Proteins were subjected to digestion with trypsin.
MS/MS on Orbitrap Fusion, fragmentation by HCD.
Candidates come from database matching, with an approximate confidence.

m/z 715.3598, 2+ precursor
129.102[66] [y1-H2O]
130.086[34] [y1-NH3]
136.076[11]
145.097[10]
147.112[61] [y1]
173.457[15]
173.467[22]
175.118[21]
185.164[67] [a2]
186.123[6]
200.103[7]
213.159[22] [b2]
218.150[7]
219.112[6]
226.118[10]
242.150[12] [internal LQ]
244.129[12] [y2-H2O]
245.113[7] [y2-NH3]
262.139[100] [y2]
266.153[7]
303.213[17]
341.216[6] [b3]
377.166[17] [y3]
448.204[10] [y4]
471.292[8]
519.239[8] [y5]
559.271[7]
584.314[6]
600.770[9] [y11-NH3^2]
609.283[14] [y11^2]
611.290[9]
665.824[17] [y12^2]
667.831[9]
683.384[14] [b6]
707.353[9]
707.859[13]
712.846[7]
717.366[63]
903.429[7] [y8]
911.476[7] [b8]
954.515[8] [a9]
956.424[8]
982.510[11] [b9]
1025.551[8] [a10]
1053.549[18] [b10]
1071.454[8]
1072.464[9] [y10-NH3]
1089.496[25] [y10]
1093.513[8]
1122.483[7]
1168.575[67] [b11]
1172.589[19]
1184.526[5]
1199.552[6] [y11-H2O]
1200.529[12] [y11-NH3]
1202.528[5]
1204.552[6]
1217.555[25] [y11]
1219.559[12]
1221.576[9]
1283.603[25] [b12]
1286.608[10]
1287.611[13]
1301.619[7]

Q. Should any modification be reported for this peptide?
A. Negative.

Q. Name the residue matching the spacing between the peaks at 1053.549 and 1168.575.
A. Gap 115.026: aspartate (D), residue mass 115.027.

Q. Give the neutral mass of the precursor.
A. Neutral mass: 1428.705 Da; formula: (m/z − 1.00728) × 2.

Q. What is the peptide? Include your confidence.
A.
* VLQGERPMAADDK | 99%